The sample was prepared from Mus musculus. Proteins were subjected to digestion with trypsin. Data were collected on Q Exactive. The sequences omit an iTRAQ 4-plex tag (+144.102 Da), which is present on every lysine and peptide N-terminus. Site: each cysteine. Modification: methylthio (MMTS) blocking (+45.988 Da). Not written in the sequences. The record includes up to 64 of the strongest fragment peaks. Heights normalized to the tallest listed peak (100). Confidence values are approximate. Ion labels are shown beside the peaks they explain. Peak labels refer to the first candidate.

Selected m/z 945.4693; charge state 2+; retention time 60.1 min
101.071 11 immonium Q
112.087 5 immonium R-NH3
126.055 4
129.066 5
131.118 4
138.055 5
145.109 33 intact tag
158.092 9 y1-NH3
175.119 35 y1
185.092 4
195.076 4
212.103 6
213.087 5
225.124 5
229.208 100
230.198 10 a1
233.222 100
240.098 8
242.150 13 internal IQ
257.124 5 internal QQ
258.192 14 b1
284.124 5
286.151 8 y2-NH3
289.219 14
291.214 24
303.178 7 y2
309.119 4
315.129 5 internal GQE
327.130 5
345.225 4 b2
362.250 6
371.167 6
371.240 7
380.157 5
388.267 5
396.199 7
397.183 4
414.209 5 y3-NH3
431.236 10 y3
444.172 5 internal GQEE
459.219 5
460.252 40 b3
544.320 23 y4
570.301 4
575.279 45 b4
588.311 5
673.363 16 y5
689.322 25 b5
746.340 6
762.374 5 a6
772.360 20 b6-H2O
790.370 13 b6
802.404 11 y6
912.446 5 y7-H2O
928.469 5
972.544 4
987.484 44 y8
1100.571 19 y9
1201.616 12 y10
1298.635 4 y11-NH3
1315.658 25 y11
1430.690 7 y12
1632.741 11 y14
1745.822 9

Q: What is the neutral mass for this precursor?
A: By the relation M = (m/z − 1.00728) × 2, M is 1888.924 Da.

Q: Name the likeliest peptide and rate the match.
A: LSDDNTIGQEEIQQR
Reliability: 99%

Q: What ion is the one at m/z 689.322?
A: The peak at m/z 689.322 is the ion b5, which here means the first 5 residues (LSDDN), charge 1+.